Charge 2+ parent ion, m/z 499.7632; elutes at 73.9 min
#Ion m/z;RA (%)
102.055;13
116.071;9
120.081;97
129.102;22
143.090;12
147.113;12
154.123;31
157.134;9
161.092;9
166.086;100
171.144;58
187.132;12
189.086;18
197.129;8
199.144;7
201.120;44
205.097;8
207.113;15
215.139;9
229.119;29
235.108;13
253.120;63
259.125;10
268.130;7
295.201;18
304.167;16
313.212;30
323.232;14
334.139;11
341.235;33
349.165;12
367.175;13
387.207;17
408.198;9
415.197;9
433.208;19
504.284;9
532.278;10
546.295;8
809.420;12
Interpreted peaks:
mz,ion
166.09,y1
253.12,y2
229.12,b2
433.21,b4
532.28,b5
235.11,y2-H2O
415.20,b4-H2O
201.12,a2
504.28,a5
161.09,TS-CO internal
189.09,TS internal
197.13,LT-H2O internal
205.10,FG internal
215.14,LT internal
304.17,FGV internal
334.14,EFG internal
102.06,imm. E
120.08,imm. F
Putative IDs:
1) VEFGVLTSF: almost certain, 99%
Formula: C48H71N9O14
Precursor mass error: -0.2 ppm
Explained intensity: 57%
Backbone bonds with an ion: 5 of 8
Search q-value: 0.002
Measured neutral mass: 997.512 Da

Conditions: Protease used: trypsin.